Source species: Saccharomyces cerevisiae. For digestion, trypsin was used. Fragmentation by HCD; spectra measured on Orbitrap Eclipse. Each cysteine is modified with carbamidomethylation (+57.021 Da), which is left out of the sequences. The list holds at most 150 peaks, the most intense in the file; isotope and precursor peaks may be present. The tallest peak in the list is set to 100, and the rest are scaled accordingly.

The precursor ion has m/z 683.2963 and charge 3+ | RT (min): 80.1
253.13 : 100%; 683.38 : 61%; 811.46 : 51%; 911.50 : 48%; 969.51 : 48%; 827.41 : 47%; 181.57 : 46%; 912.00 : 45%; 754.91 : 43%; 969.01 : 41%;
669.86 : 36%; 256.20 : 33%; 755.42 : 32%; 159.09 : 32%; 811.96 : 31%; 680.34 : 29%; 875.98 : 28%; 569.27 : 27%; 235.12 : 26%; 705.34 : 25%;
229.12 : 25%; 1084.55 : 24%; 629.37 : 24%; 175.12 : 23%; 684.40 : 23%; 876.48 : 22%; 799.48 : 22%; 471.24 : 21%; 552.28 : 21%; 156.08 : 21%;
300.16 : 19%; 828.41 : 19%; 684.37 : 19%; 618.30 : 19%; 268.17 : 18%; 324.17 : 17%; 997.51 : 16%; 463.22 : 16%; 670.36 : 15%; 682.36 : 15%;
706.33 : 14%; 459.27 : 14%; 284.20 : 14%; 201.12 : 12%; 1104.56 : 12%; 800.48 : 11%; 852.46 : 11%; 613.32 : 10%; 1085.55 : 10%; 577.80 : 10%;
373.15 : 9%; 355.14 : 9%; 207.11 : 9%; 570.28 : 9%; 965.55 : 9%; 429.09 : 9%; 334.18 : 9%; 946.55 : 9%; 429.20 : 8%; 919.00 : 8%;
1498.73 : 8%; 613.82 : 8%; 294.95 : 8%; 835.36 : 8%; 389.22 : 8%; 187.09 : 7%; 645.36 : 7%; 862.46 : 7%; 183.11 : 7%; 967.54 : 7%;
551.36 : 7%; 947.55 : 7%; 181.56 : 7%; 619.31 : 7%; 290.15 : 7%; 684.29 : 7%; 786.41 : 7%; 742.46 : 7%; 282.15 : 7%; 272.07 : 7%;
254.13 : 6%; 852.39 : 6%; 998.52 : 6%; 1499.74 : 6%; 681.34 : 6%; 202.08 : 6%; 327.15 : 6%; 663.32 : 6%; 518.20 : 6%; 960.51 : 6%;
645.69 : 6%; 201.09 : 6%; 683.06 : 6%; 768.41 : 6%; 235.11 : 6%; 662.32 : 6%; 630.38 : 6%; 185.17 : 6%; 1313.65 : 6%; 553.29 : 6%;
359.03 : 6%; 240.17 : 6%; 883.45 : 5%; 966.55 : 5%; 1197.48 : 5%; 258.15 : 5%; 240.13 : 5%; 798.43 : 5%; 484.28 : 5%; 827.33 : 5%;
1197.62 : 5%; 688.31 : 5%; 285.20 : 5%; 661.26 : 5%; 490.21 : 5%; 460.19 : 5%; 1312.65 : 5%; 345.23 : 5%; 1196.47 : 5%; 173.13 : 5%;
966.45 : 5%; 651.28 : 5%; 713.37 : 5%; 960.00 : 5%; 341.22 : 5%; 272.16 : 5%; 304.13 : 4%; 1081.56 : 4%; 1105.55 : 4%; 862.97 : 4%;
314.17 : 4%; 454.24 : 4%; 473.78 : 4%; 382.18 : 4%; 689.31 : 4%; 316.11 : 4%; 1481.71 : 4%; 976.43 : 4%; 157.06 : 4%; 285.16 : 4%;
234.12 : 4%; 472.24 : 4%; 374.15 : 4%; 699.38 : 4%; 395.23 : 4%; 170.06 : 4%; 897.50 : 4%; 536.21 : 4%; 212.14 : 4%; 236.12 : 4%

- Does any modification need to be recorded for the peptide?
  Yes, the peptide bears acetylation on K5.

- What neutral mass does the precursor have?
  That works out to 2046.867 Da: (m/z − 1.00728) × 3.

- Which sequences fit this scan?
  EGWYK(+42.01)ECSNFSFFAPH
Estimated probability: 99%

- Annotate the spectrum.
  y1	156.08
y2	253.13
y3	324.17
y4	471.24
y5	618.30
y6	705.34
y8	966.45
b3	373.15
b4	536.21
b6	835.36
b9	1196.47
y2-H2O	235.12
b3-H2O	355.14
b4-H2O	518.20
b5-H2O	688.31
int. FSF	382.18
int. K(+42.01)EC	460.19
int. YK(+42.01)E	463.22
imm(W)	159.09
y2-H2O+i	236.12
y2+i	254.13
b3+i	374.15
y4+i	472.24
y5+i	619.31
b5-H2O+i	689.31
b9+i	1197.48

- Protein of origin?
  Pentafunctional AROM polypeptide (ARO1, P08566), residues 1027 to 1042.

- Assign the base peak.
  The ion at m/z 253.13 is y2, corresponding to the last 2 residues (PH), charge 1+.